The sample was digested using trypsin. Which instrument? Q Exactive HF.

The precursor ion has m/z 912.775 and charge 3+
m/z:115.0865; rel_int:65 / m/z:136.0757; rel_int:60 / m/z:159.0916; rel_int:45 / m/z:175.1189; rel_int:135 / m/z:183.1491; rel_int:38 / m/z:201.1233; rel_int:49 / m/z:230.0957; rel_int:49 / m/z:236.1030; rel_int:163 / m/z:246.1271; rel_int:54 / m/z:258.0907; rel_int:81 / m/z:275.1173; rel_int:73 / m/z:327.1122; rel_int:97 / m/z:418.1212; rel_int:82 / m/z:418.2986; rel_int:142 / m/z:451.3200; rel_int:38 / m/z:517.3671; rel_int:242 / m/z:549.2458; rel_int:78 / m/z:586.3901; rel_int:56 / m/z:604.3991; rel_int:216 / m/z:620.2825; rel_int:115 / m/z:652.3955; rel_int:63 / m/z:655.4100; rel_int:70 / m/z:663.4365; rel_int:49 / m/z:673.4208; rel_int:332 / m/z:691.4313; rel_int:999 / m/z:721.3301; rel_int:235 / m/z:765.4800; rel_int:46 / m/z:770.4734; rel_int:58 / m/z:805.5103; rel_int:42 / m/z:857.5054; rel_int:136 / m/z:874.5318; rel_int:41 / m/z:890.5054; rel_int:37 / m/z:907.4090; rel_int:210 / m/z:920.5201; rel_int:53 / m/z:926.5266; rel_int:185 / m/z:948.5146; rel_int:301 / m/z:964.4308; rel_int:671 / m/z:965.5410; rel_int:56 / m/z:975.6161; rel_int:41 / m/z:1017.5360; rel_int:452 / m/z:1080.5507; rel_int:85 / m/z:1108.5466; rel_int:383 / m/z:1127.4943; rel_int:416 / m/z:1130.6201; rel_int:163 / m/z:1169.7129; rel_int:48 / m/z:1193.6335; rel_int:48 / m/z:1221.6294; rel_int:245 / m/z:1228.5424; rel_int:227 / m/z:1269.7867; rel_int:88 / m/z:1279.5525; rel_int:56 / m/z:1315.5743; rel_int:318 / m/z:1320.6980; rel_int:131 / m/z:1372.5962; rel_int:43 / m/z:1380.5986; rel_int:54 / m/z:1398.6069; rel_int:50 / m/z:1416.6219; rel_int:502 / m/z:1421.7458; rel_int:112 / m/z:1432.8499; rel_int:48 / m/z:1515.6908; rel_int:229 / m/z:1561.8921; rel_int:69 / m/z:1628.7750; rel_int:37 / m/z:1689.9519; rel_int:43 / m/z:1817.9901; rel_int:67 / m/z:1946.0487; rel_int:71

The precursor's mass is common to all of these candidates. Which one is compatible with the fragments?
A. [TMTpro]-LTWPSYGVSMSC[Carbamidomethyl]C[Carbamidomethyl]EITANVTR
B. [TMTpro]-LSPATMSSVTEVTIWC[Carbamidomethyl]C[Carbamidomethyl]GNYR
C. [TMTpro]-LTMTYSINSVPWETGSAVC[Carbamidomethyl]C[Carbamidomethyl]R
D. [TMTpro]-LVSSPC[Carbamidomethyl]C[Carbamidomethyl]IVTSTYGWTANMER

Choose D, [TMTpro]-LVSSPC[Carbamidomethyl]C[Carbamidomethyl]IVTSTYGWTANMER. In terms of matched b and y ions, the counts are 2 for A, 3 for B, 2 for C and 21 for D.

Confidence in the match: 0.99
Matched peaks:
imm Y 136.0757
imm W 159.0916
y1 175.1189
internal-VT 201.1233
internal-PC[Carbamidomethyl]-CO 230.0957
internal-PC[Carbamidomethyl] 258.0907
internal-PC[Carbamidomethyl]C[Carbamidomethyl] 418.1212
b1 418.2986
b2 517.3671
y4 549.2458
b3-H2O 586.3901
b3 604.3991
y5 620.2825
a4 663.4365
b4-H2O 673.4208
b4 691.4313
y6 721.3301
b5-H2O 770.4734
y7 907.4090
a6 920.5201
b6 948.5146
y8 964.4308
a7 1080.5507
b7 1108.5466
y9 1127.4943
a8 1193.6335
b8 1221.6294
y10 1228.5424
y11 1315.5743
b9 1320.6980
y12-H2O 1398.6069
y12 1416.6219
b10 1421.7458
y13 1515.6908
y14 1628.7750